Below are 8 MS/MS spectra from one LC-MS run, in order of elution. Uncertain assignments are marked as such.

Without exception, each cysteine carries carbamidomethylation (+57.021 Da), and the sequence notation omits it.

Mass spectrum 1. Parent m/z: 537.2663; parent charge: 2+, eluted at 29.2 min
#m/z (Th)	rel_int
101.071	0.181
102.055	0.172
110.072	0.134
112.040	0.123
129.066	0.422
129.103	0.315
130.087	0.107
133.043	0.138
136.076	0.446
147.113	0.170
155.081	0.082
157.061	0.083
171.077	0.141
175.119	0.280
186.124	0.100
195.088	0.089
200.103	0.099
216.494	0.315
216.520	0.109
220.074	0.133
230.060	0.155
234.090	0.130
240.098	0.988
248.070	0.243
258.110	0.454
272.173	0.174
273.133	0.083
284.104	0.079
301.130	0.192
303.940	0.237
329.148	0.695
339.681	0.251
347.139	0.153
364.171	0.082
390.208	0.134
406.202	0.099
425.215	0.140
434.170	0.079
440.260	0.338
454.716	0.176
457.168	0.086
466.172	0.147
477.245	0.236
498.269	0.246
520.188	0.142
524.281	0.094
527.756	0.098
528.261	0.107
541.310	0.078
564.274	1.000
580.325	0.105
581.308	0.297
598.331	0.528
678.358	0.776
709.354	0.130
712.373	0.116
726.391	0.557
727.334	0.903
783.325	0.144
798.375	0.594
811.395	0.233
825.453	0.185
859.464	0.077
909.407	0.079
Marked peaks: 726.391: y(7), 598.331: y(6), 440.260: y(4), 581.308: y(6)-NH3, 175.119: y(1), 248.070: b(2), 825.453: y(8), 101.071: immonium Q, 272.173: y(2), 230.060: b(2)-H2O, 347.139: b(3), 133.043: a(1), 220.074: a(2), 528.261: precursor-H2O++ 13C, 580.325: y(6)-H2O, 527.756: precursor-H2O++, 524.281: y(5)-NH3, 541.310: y(5)
Ranked matches: {"CSVQGTPAPR via the M+1 peak": "confident, 99%"}

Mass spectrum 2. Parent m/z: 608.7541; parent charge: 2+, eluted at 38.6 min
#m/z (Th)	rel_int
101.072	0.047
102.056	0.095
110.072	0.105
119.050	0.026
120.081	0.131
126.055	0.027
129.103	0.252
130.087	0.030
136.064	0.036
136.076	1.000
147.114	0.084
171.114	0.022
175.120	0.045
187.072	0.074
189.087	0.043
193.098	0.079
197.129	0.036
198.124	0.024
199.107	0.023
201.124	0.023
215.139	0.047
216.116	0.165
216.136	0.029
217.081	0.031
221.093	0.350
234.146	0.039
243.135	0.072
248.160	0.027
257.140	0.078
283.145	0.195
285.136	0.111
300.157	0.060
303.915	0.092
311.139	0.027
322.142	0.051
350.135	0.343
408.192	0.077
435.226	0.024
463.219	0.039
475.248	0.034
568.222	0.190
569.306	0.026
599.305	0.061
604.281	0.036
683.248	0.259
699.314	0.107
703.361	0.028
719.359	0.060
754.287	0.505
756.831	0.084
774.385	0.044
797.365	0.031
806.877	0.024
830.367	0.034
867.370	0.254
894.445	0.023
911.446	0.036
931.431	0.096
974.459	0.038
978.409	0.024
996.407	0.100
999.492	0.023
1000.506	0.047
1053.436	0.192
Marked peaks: 136.076: immonium Y, 754.287: y(6), 221.093: b(2), 350.135: b(3), 683.248: y(5), 867.370: y(7), 129.103: y(1)-H2O, 1053.436: y(9), 568.222: y(4), 996.407: y(8), 102.056: immonium E, 147.114: y(1), 193.098: a(2), 408.192: y(3), 187.072: int GE, 243.135: int EL, 300.157: int GEL, 322.142: a(3), 215.139: int EL-CO, 463.219: b(4), 130.087: y(1)-NH3, 248.160: y(2), 978.409: y(8)-H2O, 435.226: a(4)
Ranked matches: {"YGELADCCTK": "confident, 99%"}

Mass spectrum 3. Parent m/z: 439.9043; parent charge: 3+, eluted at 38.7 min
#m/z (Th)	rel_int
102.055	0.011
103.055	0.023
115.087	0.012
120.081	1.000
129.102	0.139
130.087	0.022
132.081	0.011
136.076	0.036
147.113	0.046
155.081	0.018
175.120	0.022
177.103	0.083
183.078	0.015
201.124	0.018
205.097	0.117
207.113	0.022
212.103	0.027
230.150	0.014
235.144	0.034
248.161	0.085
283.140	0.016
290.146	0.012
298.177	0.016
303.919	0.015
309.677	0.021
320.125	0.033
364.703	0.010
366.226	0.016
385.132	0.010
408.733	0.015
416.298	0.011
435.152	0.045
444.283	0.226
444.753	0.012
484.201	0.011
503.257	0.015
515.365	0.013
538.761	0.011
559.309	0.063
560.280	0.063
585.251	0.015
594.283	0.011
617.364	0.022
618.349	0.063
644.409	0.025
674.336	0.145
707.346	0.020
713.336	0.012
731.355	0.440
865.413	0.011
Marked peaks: 120.081: immonium F, 560.280: y(6), 175.120: y(1), 707.346: y(7), 283.140: int PNA, 503.257: y(5), 538.761: y(11)++, 865.413: y(9)
Ranked matches: {"LKPNASFGATSS(-h2o)R": "unlikely, 20%", "LKPNASFGATS(-h2o)SR": "unlikely, 20%", "LKPNASFGAT(-h2o)SSR": "unlikely, 20%"}
These differ only in where the modification sits.

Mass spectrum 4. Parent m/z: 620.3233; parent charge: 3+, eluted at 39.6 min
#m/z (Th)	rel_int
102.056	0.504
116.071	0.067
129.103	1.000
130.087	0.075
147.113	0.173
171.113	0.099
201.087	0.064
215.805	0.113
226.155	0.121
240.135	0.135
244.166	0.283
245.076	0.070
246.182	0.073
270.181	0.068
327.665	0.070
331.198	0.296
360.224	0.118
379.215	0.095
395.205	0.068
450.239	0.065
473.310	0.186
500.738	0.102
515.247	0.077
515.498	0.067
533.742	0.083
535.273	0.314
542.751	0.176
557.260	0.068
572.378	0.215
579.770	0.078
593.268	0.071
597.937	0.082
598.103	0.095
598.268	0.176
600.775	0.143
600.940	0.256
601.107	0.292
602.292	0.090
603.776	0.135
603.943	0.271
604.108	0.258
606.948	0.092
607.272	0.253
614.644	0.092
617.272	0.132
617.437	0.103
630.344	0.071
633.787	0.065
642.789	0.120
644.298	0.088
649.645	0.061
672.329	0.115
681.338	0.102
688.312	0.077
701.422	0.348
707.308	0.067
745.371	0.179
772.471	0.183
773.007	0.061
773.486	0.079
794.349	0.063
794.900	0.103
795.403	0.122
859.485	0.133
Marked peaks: 129.103: b(2)++, 102.056: immonium E, 701.422: y(6), 572.378: y(5), 473.310: y(4), 147.113: y(1), 859.485: y(8), 360.224: y(3), 500.738: b(10)++, 614.644: precursor-NH3+++, 644.298: b(13)++, 579.770: b(12)++, 130.087: y(1)-NH3, 246.182: y(2)
Ranked matches: {"KKSPSEN(deam)GGNSAEVLNVK": "likely, 75%", "KKSPSENGGN(deam)SAEVLNVK": "unlikely, 15%"}
These differ only in where the modification sits.

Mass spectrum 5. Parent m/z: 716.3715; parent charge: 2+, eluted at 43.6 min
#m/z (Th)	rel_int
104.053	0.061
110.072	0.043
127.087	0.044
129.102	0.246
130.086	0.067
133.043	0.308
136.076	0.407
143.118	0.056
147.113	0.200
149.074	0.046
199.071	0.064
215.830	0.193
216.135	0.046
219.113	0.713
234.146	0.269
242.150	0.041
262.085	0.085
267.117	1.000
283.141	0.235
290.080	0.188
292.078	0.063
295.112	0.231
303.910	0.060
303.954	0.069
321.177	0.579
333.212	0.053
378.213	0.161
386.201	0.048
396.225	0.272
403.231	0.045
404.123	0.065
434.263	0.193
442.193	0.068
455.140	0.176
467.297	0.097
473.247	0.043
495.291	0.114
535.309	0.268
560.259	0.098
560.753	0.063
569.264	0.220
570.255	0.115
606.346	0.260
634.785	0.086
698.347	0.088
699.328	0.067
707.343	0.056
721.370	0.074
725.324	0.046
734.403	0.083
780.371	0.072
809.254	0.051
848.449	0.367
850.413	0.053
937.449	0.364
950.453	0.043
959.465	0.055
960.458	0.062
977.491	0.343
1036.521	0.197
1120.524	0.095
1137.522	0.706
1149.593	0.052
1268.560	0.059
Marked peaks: 937.449: y(9), 396.225: b(4), 234.146: y(2), 129.102: y(1)-H2O, 283.141: b(3), 147.113: y(1), 1036.521: y(10), 378.213: b(4)-H2O, 495.291: b(5), 467.297: a(5), 721.370: y(7), 130.086: y(1)-NH3, 850.413: y(8), 333.212: y(3), 1149.593: y(11), 216.135: y(2)-H2O
Ranked matches: {"D(-h2o)GKLVSESSDVVSK": "likely, 80%"}

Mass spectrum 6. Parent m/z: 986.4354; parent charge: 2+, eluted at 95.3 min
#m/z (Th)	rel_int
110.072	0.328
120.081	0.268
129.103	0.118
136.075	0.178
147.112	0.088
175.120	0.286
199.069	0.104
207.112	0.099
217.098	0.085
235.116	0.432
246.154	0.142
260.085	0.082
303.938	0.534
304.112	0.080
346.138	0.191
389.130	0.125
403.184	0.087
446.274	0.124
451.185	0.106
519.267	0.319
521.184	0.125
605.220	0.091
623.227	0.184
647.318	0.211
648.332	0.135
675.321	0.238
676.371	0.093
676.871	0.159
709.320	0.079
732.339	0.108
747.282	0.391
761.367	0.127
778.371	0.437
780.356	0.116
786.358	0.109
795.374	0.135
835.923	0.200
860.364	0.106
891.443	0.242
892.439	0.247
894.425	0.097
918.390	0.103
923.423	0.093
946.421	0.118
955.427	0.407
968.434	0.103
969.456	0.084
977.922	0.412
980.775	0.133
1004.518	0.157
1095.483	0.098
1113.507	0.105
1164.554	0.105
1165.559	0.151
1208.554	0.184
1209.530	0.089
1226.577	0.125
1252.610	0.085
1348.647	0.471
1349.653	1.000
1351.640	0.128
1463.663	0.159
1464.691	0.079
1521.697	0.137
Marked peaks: none made
Ranked matches: no peptide assigned

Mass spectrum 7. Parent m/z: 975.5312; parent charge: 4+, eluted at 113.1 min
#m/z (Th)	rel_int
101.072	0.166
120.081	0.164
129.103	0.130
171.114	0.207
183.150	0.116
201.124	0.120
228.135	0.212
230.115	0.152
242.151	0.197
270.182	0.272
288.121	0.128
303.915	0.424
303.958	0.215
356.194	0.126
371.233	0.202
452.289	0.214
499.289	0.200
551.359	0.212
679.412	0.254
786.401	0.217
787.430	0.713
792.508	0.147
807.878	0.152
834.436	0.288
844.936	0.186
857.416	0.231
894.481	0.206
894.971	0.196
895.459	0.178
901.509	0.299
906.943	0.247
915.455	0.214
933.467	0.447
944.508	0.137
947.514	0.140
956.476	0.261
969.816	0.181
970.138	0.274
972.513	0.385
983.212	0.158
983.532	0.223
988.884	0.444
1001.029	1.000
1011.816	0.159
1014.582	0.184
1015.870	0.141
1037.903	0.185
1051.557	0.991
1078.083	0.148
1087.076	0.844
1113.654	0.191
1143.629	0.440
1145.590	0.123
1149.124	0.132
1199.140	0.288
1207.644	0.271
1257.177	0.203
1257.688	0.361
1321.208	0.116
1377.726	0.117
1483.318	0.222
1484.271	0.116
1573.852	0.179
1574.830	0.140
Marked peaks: 1001.029: y(19)++, 1051.557: y(20)++, 1087.076: y(21)++, 787.430: y(14)++, 933.467: b(9), 988.884: y(28)+++, 1143.629: y(22)++, 972.513: y(18)++, 1257.688: y(24)++ 13C, 1199.140: y(23)-NH3++, 834.436: y(7), 270.182: b(3), 1207.644: y(23)++, 679.412: int PLLQVQ, 786.401: b(8), 452.289: int PLLQ, 915.455: b(9)-H2O, 551.359: int PLLQV, 228.135: int QV, 171.114: b(2), 894.481: y(16)++, 1257.177: y(24)++, 371.233: b(4), 499.289: b(5), 242.151: int LQ, 844.936: y(15)++, 1037.903: y(29)+++, 1573.852: y(14), 101.072: immonium Q, 120.081: immonium F, 230.115: int TQ, 1078.083: y(21)-H2O++, 947.514: y(8), 129.103: y(1)-H2O, 288.121: int SEA, 356.194: int QVQ, 201.124: int VT, 1377.726: y(12), 1321.208: y(25)++
Ranked matches: {"GLVTQSEAFPLLQVQLATGGVVDPVHGVHLPQEVAYK via the M+2 peak": "confident, 98%"}

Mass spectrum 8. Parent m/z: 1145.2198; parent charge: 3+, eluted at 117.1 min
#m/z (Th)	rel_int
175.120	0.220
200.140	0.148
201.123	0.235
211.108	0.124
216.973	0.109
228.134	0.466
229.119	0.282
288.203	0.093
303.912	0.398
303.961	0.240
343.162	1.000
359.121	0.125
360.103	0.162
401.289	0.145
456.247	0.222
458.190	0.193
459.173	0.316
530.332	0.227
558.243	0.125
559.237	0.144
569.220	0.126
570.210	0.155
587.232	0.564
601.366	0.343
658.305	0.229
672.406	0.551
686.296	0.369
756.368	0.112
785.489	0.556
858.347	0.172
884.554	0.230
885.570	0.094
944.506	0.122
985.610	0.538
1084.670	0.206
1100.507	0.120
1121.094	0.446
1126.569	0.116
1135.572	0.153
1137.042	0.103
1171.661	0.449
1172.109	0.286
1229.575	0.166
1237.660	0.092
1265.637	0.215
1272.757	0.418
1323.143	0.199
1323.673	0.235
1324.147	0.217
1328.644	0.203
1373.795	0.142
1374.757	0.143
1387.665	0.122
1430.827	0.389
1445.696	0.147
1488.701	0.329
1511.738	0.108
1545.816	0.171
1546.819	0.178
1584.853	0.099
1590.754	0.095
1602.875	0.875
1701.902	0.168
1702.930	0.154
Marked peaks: 343.162: b(3), 1121.094: y(20)++, 1488.701: y(27)++, 229.119: b(2), 201.123: a(2), 658.305: b(6), 456.247: b(4), 175.120: y(1), 1265.637: y(23)++, 1323.143: y(24)++, 360.103: int DED, 211.108: b(2)-H2O, 1387.665: y(25)++, 1511.738: y(13)
Ranked matches: {"DLNLSDEDGMTPTLLAAYHGNLEALEIICSR via the M+2 peak": "probable, 85%"}

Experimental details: The sample was sourced from Mus musculus. Sample conditions: genotype: wild type; health: healthy. Protease used: trypsin. Fragmentation: HCD; instrument: Q Exactive HF-X.